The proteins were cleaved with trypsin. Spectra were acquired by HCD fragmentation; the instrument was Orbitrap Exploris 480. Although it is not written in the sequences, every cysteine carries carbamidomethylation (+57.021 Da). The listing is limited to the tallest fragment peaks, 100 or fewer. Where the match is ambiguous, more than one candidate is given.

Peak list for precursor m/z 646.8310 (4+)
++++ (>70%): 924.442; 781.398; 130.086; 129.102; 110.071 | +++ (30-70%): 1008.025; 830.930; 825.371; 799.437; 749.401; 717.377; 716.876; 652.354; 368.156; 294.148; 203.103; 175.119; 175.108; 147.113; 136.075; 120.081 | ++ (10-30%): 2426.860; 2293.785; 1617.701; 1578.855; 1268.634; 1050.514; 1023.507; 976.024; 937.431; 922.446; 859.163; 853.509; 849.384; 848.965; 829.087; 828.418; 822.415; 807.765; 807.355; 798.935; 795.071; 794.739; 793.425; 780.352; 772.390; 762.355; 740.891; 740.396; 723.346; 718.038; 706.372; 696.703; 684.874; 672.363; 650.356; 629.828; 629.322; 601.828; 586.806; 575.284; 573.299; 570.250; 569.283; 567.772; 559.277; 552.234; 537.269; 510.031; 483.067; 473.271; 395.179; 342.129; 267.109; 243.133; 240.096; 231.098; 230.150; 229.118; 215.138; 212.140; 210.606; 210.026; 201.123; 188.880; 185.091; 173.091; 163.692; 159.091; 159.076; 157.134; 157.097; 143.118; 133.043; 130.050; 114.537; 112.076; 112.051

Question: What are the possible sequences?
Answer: TTTEHPSAVVEETERPGIIGSVM(ox)K
Confidence in the match: near certain

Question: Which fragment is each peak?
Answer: imm. H 110.07, y1-H2O 129.10, y1-NH3 130.09, y1 147.11, internal-SA 159.08, a2 175.11, b2-H2O 185.09, internal-VE-CO 201.12, b2 203.10, internal-VE 229.12, y2-CH4SO 230.15, internal-TE 231.10, internal-EH 267.11, y2 294.15, internal-TEH 368.16, y5-CH4SO 473.27, y5 537.27, b11-H2O++ 567.77, b5 570.25, y11++ 601.83, y6 650.36, y12++ 652.35, y13-CH4SO++ 684.87, y13++ 716.88, y13++ isotope 717.38, y20+++ 718.04, y14-CH4SO++ 749.40, y14-H2O++ 772.39, y14++ 781.40, y22+++ 794.74, y22+++ isotope 795.07, y15-CH4SO++ 798.94, y15-CH4SO++ isotope 799.44, b8-H2O 807.36, y15-NH3++ 822.42, b8 825.37, y23+++ 828.42, y15++ 830.93, y9-CH4SO 853.51, b9 924.44, y19-CH4SO++ 976.02, y19++ 1008.03, b10 1023.51

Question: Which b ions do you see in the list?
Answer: b2, b5, b8, b9 and b10.

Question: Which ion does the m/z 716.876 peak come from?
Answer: m/z 716.876: y13++, the last 13 residues (ETERPGIIGSVMK), charge 2+.

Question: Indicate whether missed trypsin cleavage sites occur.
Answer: Zero.

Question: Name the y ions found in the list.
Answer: y1, y2, y5, y6, y11, y12, y13, y14, y15, y19, y20, y22 and y23.